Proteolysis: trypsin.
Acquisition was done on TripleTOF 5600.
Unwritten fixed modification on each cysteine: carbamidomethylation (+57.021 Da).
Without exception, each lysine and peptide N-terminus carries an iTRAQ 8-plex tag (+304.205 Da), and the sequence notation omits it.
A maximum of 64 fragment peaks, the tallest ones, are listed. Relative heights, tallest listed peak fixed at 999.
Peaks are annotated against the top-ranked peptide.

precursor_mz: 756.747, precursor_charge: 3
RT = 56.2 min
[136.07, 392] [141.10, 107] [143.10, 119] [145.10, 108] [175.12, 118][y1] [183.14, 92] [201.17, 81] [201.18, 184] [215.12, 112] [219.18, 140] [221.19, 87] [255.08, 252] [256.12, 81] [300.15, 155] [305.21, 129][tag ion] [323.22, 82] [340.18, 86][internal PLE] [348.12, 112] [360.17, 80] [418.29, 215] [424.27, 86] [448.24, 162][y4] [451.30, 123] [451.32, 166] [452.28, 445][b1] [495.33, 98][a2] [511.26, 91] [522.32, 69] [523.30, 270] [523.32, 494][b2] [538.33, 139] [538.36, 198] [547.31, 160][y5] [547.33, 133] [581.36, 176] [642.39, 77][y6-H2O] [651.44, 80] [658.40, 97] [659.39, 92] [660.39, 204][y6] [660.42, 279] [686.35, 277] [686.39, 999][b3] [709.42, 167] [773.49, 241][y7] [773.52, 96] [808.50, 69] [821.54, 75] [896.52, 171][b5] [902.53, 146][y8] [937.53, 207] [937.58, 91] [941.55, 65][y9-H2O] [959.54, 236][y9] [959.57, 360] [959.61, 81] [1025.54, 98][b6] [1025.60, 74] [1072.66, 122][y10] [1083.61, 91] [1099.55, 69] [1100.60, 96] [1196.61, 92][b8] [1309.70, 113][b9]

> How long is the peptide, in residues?
Length: 18 residues.

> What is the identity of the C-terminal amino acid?
It is arginine (R).

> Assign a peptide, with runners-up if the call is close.
FAYPLEGNLGEIIVATTR
Est. probability: 0.99